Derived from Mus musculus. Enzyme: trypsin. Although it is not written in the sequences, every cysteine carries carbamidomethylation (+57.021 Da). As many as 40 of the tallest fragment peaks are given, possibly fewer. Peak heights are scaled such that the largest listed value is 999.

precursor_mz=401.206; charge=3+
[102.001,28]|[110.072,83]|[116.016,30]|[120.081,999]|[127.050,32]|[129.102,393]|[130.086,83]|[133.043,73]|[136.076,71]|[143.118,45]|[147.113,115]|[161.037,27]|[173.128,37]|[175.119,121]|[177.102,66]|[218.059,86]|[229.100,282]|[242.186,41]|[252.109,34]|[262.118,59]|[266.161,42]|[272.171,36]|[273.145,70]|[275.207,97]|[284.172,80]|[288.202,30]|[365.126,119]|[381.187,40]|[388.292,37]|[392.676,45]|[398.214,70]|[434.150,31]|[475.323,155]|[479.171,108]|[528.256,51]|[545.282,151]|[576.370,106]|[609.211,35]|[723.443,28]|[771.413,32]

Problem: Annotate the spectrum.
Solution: 120.081 F immonium, 129.102 y1-18, 130.086 y1-17, 133.043 a1, 147.113 y1, 218.059 b2, 242.186 int LK, 262.118 int FN, 275.207 y2, 365.126 b3, 388.292 y3, 475.323 y4, 479.171 b4, 528.256 b9^2, 576.370 y5, 609.211 b5-17, 723.443 y6

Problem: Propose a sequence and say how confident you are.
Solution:
1) CGFNFTSLKK, probability 99%

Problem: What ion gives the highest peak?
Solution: m/z 120.081 is F immonium: the immonium ion of phenylalanine.

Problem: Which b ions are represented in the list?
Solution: b2, b3, b4 and b9.

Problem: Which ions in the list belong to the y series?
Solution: y1, y2, y3, y4, y5 and y6.